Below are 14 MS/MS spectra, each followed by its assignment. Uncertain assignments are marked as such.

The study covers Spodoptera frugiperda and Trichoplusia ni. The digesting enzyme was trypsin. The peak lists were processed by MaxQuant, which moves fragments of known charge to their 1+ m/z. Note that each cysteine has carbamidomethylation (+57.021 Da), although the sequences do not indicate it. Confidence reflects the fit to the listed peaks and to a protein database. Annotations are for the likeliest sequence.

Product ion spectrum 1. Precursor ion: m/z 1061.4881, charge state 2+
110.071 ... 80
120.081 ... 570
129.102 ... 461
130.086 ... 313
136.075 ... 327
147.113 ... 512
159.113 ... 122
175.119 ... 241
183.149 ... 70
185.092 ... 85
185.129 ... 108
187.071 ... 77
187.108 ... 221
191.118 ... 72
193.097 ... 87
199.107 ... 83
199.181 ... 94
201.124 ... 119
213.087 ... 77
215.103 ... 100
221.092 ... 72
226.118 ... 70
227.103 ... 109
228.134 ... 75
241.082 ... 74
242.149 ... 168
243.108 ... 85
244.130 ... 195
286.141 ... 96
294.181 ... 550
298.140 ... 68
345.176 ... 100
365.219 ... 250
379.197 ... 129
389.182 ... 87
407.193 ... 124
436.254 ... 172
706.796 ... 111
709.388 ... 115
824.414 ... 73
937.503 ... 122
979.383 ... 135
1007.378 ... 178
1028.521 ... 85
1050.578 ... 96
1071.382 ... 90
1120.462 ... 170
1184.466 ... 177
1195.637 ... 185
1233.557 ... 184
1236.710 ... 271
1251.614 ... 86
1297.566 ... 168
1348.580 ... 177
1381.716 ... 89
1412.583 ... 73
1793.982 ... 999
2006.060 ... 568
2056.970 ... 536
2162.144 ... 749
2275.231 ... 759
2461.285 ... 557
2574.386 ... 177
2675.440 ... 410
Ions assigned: -
Sequence: unknown

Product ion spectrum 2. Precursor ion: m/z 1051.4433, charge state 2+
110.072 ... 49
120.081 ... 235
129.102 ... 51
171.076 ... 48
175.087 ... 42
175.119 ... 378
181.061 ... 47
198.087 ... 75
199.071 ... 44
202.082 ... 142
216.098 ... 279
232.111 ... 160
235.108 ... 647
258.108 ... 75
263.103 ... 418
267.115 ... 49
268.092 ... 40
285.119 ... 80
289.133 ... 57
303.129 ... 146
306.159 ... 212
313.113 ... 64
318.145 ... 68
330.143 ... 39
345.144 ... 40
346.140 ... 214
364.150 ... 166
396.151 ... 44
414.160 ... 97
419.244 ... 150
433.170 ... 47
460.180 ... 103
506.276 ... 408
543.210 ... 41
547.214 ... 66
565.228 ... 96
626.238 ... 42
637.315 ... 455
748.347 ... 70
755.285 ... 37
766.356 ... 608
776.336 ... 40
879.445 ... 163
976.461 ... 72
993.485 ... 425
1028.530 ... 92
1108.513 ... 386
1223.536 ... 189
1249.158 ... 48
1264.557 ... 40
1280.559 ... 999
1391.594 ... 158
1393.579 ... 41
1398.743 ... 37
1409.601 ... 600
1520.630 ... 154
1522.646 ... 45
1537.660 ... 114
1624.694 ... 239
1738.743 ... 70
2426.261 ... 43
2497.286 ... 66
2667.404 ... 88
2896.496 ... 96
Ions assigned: 175.119 -> y1, 306.159 -> y2, 419.244 -> y3, 506.276 -> y4, 637.315 -> y5, 766.356 -> y6, 879.445 -> y7, 993.485 -> y8, 1108.513 -> y9, 1223.536 -> y10, 1280.559 -> y11, 1409.601 -> y12, 1537.660 -> y13, 1624.694 -> y14, 1738.743 -> y15, 263.103 -> b2, 364.150 -> b3, 565.228 -> b5, 289.133 -> y2-17, 748.347 -> y6-18, 976.461 -> y8-17, 1391.594 -> y12-18, 1520.630 -> y13-17, 346.140 -> b3-18, 460.180 -> b4-18, 547.214 -> b5-18, 235.108 -> a2, 198.087 -> internal TN-18, 202.082 -> internal NS, 216.098 -> internal TN, 258.108 -> internal QE, 285.119 -> internal TNS-18, 303.129 -> internal TNS, 330.143 -> internal NSQ, 345.144 -> internal SQE, 120.081 -> F immonium
Sequence: DFTNSQEGDDNIEMSLMR
Certainty: 0.99

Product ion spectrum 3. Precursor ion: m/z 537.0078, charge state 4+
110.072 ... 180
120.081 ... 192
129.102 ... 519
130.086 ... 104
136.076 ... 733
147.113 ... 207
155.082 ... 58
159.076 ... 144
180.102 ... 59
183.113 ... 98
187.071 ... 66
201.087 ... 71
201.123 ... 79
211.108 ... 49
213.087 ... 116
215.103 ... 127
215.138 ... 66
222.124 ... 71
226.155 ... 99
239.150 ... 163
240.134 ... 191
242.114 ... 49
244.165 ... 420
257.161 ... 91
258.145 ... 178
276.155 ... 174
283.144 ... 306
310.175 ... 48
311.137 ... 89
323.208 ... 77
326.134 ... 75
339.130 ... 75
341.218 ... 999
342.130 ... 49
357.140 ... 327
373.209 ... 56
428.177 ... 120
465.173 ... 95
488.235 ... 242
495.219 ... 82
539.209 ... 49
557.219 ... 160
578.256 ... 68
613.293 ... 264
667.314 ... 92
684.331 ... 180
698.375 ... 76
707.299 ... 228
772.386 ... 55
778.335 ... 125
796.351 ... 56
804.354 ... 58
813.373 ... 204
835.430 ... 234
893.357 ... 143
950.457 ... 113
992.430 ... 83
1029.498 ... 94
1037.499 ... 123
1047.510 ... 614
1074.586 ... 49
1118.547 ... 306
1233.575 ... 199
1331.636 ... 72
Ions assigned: 147.113 -> y1, 244.165 -> y2, 341.218 -> y3, 698.375 -> y6, 835.430 -> y7, 950.457 -> y8, 1047.510 -> y9, 1118.547 -> y10, 1233.575 -> y11, 257.161 -> b2, 613.293 -> b6, 684.331 -> b7, 813.373 -> b8, 129.102 -> y1-18, 130.086 -> y1-17, 226.155 -> y2-18, 323.208 -> y3-18, 1029.498 -> y9-18, 239.150 -> b2-18, 240.134 -> b2-17, 120.081 -> b2-18(2+), 796.351 -> b8-17, 155.082 -> internal PG, 159.076 -> internal DA-28, 187.071 -> internal DA, 201.087 -> internal AE, 213.087 -> internal PD, 215.103 -> internal VD, 242.114 -> internal PGS, 283.144 -> internal QPG, 357.140 -> internal PGSD, 428.177 -> internal PGSDA, 465.173 -> internal PDHD, 495.219 -> internal HDLE, 557.219 -> internal PGSDAE, 578.256 -> internal PDHDL, 707.299 -> internal PDHDLE, 110.072 -> H immonium
Sequence: KQPGSDAEVDAPDHDLEPPK
Certainty: 0.99

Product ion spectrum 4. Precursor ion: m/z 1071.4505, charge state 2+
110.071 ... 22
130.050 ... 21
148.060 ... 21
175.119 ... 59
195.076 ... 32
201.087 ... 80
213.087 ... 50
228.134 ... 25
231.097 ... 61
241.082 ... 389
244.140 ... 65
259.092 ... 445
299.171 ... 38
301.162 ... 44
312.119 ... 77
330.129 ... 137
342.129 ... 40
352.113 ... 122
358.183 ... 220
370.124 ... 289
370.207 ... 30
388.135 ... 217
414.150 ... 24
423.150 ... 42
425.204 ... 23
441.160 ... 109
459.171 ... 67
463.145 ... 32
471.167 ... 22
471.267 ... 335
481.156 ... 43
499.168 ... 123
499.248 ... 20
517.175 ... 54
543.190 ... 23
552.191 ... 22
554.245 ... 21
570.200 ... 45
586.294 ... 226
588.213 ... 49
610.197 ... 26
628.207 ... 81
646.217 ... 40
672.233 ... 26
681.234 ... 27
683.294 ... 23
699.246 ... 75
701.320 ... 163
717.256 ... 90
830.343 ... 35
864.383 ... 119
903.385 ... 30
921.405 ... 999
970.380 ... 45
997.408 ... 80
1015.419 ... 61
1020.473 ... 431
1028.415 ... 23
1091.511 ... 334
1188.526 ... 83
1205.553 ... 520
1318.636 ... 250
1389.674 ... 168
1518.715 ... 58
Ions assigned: -
Sequence: no peptide assigned

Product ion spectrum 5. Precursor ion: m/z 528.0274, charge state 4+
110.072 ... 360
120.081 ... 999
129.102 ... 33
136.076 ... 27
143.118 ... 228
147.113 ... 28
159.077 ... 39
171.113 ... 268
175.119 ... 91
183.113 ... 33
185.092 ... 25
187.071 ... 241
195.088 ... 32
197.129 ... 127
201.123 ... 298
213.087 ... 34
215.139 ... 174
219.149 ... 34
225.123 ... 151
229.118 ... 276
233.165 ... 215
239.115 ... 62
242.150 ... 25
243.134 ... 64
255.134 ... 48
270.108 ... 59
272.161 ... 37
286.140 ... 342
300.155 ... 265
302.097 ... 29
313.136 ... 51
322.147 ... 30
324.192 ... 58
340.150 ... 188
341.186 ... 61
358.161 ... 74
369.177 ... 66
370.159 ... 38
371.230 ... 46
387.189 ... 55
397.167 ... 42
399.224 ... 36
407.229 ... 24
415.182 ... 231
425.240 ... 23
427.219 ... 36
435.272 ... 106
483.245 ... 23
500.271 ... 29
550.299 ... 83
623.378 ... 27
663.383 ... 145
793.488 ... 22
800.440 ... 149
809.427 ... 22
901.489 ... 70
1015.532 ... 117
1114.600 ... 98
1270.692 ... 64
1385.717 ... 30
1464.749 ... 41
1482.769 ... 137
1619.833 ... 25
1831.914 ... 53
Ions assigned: 175.119 -> y1, 435.272 -> y3, 550.299 -> y4, 663.383 -> y5, 800.440 -> y6, 901.489 -> y7, 1015.532 -> y8, 1114.600 -> y9, 1270.692 -> y11, 1385.717 -> y12, 1482.769 -> y13, 1619.833 -> y14, 1464.749 -> y13-18, 1831.914 -> y16-17, 233.165 -> a2, 185.092 -> internal PD-28, 201.123 -> internal LD-28, 213.087 -> internal PD, 229.118 -> internal LD, 239.115 -> internal TH, 242.150 -> internal LQ, 270.108 -> internal PDG, 369.177 -> internal PDGV, 110.072 -> H immonium, 120.081 -> F immonium
Sequence: FLQTHPDGVVNTHLDFLR
Certainty: 0.99

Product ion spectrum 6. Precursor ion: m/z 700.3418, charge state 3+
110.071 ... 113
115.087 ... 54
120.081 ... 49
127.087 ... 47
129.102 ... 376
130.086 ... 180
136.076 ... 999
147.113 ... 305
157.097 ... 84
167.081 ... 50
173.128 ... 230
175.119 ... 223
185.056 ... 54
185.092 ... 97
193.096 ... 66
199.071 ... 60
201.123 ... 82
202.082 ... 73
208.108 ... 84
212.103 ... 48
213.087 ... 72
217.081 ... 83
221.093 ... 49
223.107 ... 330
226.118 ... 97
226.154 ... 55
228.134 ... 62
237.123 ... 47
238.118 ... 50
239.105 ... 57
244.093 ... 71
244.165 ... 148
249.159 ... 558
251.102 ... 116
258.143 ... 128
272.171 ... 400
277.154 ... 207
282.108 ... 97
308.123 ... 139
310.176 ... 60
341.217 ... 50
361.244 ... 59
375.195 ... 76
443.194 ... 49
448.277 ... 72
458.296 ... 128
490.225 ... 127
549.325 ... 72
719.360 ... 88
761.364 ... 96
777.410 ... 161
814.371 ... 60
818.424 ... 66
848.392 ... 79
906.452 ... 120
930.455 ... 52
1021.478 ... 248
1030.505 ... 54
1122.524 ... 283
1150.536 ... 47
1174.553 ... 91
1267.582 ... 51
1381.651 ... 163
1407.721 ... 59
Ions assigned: -
Sequence: none found

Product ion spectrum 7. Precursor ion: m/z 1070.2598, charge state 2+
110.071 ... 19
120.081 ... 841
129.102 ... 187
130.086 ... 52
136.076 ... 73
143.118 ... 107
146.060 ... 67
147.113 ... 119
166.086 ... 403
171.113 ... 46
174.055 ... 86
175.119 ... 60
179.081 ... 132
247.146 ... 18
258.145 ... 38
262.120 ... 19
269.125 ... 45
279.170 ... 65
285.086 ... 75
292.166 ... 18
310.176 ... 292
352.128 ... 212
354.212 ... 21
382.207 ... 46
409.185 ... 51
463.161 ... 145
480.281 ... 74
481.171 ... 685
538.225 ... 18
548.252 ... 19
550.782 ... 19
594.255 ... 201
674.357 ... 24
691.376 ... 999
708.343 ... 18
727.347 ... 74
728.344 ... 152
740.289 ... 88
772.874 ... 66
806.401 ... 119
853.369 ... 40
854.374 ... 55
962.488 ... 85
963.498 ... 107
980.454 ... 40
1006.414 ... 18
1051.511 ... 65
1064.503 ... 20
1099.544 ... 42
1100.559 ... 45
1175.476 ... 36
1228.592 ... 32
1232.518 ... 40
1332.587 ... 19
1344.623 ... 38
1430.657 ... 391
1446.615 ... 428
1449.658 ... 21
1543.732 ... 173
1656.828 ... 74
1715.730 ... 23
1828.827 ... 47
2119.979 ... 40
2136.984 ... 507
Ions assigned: -
Sequence: unknown

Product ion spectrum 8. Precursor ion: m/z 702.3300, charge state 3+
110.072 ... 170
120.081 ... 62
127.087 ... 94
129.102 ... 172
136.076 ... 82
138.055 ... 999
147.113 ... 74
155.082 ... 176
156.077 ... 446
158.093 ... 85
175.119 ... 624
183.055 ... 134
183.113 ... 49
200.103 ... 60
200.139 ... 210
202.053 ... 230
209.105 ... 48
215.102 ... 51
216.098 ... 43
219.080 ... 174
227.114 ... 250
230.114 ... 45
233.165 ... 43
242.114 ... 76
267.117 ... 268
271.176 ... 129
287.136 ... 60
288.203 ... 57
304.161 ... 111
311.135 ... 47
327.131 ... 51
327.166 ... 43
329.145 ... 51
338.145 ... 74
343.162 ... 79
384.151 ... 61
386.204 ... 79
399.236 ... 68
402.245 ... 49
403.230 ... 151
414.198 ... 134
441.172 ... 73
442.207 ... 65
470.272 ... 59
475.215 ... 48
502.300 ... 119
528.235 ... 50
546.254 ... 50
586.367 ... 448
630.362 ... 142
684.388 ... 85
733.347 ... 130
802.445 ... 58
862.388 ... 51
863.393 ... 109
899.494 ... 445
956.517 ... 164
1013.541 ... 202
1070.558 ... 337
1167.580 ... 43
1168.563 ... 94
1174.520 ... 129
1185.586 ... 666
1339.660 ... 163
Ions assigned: -
Sequence: unidentified

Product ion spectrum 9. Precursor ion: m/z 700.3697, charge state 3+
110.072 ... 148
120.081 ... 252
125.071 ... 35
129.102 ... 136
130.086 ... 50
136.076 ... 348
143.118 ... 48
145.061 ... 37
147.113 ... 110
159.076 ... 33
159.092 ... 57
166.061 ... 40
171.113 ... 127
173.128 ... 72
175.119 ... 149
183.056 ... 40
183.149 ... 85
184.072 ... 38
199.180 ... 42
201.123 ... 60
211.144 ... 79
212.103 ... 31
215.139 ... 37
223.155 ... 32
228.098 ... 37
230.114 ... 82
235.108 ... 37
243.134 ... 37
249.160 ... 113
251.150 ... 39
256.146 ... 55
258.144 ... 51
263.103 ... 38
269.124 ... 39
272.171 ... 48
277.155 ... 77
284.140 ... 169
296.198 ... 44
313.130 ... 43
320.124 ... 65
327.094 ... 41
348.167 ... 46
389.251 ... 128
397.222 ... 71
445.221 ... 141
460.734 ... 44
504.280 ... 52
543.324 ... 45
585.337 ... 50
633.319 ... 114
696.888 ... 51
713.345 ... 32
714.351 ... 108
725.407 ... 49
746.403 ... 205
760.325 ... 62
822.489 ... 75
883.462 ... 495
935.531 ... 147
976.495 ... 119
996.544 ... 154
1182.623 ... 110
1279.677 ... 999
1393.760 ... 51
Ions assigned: 175.119 -> y1, 389.251 -> y3, 504.280 -> y4, 633.319 -> y5, 746.403 -> y6, 883.462 -> y7, 996.544 -> y8, 1182.623 -> y9, 1279.677 -> y10, 696.888 -> y11(2+), 171.113 -> b2, 258.144 -> b3, 143.118 -> a2, 145.061 -> internal GS, 159.076 -> internal GT, 183.149 -> internal LP-28, 211.144 -> internal LP, 212.103 -> internal TQ-18, 215.139 -> internal LT, 223.155 -> internal IH-28, 230.114 -> internal TQ, 243.134 -> internal IE, 249.160 -> internal YL-28, 251.150 -> internal IH, 256.146 -> internal PW-28, 277.155 -> internal YL, 284.140 -> internal PW, 397.222 -> internal LPW, 110.072 -> H immonium, 136.076 -> Y immonium, 159.092 -> W immonium
Sequence: IGSGTQYLPWIHIEDLTR
Certainty: 0.99

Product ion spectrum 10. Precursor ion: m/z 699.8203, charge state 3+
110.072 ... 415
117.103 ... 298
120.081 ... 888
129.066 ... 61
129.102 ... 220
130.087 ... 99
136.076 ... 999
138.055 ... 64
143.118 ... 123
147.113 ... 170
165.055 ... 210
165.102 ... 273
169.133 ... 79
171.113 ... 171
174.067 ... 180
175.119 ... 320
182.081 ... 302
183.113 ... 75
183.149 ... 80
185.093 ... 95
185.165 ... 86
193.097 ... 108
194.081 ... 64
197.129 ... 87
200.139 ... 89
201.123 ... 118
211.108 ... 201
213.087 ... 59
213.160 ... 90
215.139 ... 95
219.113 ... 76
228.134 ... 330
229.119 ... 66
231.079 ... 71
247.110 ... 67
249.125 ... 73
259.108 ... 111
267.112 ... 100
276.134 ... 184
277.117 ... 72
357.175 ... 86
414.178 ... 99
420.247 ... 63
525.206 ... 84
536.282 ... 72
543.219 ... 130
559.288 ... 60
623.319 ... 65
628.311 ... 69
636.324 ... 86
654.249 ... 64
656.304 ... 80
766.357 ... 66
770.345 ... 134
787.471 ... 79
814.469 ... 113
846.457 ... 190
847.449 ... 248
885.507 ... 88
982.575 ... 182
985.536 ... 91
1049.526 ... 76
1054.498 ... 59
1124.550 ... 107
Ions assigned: -
Sequence: unknown

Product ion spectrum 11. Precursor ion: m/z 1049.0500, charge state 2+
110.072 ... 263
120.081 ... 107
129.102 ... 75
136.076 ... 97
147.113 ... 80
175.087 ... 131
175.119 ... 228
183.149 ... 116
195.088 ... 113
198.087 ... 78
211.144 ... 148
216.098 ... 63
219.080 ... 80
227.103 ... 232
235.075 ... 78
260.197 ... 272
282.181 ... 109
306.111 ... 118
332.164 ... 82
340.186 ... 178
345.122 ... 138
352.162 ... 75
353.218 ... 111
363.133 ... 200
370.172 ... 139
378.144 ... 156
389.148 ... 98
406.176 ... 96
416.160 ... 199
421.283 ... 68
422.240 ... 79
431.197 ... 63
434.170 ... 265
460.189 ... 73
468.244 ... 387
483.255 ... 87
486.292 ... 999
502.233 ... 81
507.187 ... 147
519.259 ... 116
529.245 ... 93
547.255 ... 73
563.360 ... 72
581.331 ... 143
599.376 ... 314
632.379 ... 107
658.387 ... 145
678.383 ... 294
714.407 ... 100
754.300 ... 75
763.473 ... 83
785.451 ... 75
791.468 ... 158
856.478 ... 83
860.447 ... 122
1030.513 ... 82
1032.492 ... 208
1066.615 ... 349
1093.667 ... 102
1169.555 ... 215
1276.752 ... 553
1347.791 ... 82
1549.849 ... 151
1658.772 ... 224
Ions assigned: -
Sequence: not identified

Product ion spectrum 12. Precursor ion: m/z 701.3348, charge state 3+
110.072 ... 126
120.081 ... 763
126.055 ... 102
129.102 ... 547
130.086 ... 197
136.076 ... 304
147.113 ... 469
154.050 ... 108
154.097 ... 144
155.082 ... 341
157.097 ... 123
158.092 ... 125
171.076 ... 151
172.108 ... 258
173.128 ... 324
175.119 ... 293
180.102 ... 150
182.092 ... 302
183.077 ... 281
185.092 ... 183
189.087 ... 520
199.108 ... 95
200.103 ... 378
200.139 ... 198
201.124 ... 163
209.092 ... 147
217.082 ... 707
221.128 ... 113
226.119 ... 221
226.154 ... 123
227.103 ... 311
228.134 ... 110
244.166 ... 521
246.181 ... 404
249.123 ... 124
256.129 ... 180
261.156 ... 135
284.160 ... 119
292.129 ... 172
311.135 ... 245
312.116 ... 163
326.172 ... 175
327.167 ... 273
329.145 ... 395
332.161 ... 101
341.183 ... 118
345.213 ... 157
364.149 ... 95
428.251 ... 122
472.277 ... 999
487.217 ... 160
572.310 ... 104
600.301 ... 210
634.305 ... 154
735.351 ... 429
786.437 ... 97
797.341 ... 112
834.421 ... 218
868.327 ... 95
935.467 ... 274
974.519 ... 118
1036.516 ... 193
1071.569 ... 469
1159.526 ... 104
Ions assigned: -
Sequence: none found

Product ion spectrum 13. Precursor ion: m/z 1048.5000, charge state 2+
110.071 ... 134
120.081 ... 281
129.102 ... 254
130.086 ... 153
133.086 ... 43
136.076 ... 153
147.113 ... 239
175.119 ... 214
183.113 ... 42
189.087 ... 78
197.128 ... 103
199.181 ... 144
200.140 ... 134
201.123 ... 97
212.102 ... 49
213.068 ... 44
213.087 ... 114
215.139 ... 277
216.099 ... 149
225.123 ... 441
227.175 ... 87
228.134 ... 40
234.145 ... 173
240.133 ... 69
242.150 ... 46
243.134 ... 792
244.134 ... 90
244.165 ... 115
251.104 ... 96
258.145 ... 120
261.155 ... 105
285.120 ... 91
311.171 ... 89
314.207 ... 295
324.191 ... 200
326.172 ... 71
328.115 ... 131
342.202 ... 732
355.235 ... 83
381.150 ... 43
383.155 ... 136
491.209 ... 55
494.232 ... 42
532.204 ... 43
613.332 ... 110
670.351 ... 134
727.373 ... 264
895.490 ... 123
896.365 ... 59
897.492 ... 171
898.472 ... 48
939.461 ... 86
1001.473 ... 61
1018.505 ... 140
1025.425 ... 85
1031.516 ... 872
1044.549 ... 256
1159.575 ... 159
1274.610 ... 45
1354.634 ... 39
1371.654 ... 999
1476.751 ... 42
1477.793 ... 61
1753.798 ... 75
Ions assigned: -
Sequence: no confident match

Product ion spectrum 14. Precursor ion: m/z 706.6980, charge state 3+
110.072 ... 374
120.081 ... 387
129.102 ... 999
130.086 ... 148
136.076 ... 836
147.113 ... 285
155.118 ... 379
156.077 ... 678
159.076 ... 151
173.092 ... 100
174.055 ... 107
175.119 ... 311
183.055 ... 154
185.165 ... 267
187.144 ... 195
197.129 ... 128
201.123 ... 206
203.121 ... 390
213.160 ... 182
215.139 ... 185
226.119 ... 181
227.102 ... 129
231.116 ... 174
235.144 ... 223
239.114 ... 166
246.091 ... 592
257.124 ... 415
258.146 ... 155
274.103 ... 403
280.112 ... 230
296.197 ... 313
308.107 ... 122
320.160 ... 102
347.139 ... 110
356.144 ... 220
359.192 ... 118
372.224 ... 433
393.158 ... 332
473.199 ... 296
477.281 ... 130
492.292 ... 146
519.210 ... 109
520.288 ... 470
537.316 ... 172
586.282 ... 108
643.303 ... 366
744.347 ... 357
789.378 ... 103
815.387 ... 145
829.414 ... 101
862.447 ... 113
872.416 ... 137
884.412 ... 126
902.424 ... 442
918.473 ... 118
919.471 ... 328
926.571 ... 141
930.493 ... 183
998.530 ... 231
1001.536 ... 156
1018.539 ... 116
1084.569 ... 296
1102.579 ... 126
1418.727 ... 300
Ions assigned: -
Sequence: no reliable match